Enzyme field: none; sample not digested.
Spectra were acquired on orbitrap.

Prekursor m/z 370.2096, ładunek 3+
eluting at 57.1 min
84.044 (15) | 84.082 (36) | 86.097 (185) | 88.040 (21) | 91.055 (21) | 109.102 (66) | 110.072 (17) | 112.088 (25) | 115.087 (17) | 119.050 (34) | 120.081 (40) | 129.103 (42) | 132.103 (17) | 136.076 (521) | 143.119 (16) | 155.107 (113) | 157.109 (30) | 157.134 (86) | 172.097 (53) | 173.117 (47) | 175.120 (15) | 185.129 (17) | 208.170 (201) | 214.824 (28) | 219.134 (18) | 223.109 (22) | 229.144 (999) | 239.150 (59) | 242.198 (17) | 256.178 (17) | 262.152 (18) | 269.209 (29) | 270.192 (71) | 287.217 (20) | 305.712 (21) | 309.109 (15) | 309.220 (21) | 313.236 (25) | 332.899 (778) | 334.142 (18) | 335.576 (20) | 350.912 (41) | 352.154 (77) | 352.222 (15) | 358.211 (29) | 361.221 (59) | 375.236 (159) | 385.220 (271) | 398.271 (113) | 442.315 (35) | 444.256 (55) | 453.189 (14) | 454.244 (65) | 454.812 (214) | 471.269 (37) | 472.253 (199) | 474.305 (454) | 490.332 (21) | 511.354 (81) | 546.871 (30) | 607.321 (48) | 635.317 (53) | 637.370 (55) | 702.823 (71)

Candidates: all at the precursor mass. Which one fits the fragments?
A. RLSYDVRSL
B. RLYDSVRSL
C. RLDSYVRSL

Pick C, RLDSYVRSL.

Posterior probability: 99%
Peaks accounted for: y4-NH3^2 = 229.144; immonium Y = 136.076; y4 = 474.305; b3 = 385.220; b4 = 472.253; immonium L/I = 86.097; y3 = 375.236; b2 = 270.192; b4-H2O = 454.244; y5 = 637.370; a4 = 444.256; b5 = 635.317; a5 = 607.321; y3-NH3 = 358.211; immonium R-NH3 = 112.088; immonium D = 88.040; y2 = 219.134; y1 = 132.103; a2 = 242.198; internal VR = 256.178